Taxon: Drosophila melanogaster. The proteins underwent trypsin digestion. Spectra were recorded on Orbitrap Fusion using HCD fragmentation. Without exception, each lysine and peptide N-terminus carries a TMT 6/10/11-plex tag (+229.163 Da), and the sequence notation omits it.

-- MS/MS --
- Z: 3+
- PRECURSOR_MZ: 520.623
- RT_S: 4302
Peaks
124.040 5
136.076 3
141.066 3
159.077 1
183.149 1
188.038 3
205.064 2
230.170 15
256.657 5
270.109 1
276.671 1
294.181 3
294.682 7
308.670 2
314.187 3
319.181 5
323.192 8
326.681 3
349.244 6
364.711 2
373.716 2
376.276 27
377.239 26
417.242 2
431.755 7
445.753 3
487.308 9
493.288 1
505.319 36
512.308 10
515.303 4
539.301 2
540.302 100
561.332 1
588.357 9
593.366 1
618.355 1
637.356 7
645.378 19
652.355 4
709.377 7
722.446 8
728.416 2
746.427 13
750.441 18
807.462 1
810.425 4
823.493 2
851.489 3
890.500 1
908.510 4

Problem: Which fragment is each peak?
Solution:
136.08  Y immonium
141.07  internal TG-H2O
159.08  internal TG
205.06  internal GM[Oxidation]
230.17  tag ion
294.68  y3-CH4SO++
326.68  y3++
349.24  a1
376.28  y1
377.24  b1
487.31  y2-H2O
505.32  y2
512.31  a2
540.30  b2
588.36  y3-CH4SO
637.36  b3
645.38  y4-CH4SO
652.36  y3
709.38  y4
722.45  a4
746.43  y5-CH4SO
750.44  b4
810.43  y5
823.49  a5
851.49  b5
890.50  b6-H2O
908.51  b6

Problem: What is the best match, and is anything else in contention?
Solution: FYPLTGM[Oxidation]EK
Posterior probability: 0.99

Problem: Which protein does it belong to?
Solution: Arginine kinase 1 (Argk1, P48610), residues 167 to 175.

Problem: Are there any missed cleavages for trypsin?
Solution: No site was missed.

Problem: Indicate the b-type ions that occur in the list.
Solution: b1, b2, b3, b4, b5 and b6.

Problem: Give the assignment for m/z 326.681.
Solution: m/z 326.681: y3++, the last 3 residues (MEK), charge 2+.